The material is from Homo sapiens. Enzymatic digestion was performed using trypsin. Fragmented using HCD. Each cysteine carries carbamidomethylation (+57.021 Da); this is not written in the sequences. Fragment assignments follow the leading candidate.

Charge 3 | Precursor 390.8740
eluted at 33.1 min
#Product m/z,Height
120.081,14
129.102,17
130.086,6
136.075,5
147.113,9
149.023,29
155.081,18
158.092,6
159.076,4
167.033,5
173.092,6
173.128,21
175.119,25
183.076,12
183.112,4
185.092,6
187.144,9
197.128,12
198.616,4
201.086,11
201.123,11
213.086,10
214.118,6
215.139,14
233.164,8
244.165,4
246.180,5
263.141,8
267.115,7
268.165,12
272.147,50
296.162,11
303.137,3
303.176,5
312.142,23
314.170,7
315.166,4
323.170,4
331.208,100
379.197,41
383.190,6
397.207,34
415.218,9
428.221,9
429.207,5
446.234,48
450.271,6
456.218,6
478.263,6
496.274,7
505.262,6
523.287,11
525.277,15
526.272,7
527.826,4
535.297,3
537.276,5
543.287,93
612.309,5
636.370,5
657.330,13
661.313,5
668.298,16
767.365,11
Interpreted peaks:
175.119: y1 +R
331.208: y3 +GV
446.234: y4 +D
543.287: y5 +P
272.147: y5²⁺
657.330: y6 +N
201.086: b2 +EA
314.170: b3 +L
415.218: b4 +T
158.092: y1-NH3
428.221: y4-H2O
429.207: y4-NH3
525.277: y5-H2O
263.141: y5-H2O²⁺
183.076: b2-H2O
296.162: b3-H2O
397.207: b4-H2O
496.274: b5-H2O
173.092: a2
173.128: internal-TV-CO
183.112: internal-TV-H2O
185.092: internal-PD-CO
187.144: internal-LT-CO
197.128: internal-LT-H2O
201.123: internal-TV
213.086: internal-PD
214.118: internal-VN
215.139: internal-LT
315.166: internal-TVN
Match: EALTVNPDGVR (confidence 99%)
PTMs: none
Calculated monoisotopic mass: 1169.6041 Da
Precursor mass error: -3.3 ppm
Source protein: Tetratricopeptide repeat protein 7A (TTC7A, Q9ULT0)
Position in protein: 770-780
Organism: Homo sapiens
Measured neutral mass: 1169.600 Da
Stretches of unproven order: E1-A2, G9-V10